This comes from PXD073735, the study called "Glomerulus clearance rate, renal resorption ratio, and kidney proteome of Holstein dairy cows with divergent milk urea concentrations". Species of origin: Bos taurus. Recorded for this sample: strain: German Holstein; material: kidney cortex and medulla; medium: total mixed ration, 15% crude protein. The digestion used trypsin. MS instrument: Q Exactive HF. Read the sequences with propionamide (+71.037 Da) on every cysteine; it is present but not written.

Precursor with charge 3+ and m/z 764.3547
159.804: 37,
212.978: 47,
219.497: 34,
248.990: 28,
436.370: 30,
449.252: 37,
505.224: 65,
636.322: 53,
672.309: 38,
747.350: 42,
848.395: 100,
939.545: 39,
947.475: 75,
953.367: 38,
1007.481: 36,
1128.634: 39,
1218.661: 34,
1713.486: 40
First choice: VHSPSGALEECYVTEIDQDK (90%)
Modifications: only the fixed ones | Molecular formula: C97H151N25O37S | Monoisotopic mass: 2290.0423 Da | Precursor mass error: -0.0 ppm | Cleavages seen: 6 of 19 | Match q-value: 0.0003 | Neutral mass: 2290.042 Da | Order not fixed by the main ion series: V1-A7, L8-E10, C11-Y12, E15-I16, D17-K20
Fragment annotation: 505.224 = y4; 636.322 = b7; 747.350 = y6; 848.395 = y7; 947.475 = y8; 1007.481 = b10